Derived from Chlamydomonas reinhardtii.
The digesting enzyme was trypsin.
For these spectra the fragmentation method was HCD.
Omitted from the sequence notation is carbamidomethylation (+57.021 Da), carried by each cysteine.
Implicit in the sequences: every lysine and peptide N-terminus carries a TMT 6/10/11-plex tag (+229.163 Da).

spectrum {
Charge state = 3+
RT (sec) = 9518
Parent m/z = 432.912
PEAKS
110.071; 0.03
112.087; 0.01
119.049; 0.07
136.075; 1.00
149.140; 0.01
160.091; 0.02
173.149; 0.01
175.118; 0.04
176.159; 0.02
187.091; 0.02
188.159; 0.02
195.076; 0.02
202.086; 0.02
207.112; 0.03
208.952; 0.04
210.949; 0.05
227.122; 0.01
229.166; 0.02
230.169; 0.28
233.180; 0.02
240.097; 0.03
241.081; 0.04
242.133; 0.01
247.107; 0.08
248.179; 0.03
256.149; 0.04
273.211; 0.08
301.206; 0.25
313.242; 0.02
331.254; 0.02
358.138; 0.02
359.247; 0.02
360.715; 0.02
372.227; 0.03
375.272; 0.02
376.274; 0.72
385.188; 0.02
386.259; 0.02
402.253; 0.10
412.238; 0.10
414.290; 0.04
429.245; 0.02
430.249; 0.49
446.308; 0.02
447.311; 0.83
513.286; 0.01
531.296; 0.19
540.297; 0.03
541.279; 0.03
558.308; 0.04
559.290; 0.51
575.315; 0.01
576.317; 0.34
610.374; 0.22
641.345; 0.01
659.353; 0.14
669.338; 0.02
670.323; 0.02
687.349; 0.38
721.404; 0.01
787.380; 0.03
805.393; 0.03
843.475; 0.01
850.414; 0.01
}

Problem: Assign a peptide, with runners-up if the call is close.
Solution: {"AEEQYAK": 0.98}

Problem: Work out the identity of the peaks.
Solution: 136.075 immonium Y | 447.311 y_2 | 376.274 y_1 | 559.290 b_3 | 430.249 b_2 | 687.349 b_4 | 230.169 tag ion | 301.206 b_1 | 610.374 y_3 | 531.296 a_3 | 659.353 a_4 | 402.253 a_2 | 412.238 b_2-H2O | 273.211 a_1 | 541.279 b_3-H2O | 669.338 b_4-H2O | 670.323 b_4-NH3 | 359.247 y_1-NH3 | 721.404 y_4-NH3 | 850.414 b_5

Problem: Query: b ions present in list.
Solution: b1, b2, b3, b4 and b5.

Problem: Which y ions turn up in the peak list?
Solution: y1, y2 and y3.

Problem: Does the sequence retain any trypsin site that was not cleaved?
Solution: Missed cleavages: none.

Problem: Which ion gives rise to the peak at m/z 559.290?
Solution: The ion observed at m/z 559.290 is b_3. It represents the first 3 residues (AEE), charge 1+.